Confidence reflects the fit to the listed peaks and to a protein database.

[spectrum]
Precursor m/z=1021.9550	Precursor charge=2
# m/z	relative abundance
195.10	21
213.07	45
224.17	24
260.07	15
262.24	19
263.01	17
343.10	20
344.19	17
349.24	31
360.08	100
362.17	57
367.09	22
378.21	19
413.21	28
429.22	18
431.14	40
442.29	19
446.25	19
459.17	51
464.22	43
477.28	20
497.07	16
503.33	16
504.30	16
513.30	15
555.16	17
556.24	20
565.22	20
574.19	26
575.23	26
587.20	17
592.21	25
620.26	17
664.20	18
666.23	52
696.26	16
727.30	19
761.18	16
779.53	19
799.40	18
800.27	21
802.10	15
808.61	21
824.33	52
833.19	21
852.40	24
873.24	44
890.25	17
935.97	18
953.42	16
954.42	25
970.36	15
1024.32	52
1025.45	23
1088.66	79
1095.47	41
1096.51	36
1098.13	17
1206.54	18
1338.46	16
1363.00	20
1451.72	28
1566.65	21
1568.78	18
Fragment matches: 262.24 y(2) | 349.24 y(3) | 464.22 y(4) | 565.22 y(5) | 666.23 y(6) | 824.33 y(8) | 953.42 y(9) | 1024.32 y(10) | 1095.47 y(11) | 1338.46 y(13) | 1451.72 y(14) | 1566.65 y(15) | 378.21 b(3) | 592.21 b(5) | 446.25 y(4)-H2O | 213.07 b(2)-H2O | 360.08 b(3)-H2O | 459.17 b(4)-H2O | 574.19 b(5)-H2O | 477.28 b(4) or y(9)++ | 1025.45 y(10) isotope
Best hit: ETFVDIDQAAEGTTTDSDK
Certainty: secure, 99%
Other contenders: none found
Modifications: none
Chemical formula: C84H131N21O38
Calculated mass: 2041.8964 Da
Precursor mass error: -0.5 ppm
Matched intensity: 42%
Cleavages seen: 13 of 18
Protein: ATPase involved in DNA repair (Tery_0159, Q11A21)
Protein positions: 189-207
Observed mass: 2041.895 Da

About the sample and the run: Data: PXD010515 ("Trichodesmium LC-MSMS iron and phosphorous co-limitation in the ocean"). The origin of the sample is Trichodesmium erythraeum IMS101. Sample details: strain: IMS101. The digesting enzyme was trypsin. Instrument = Orbitrap Fusion. Fragment tolerance: 0.5 m/z.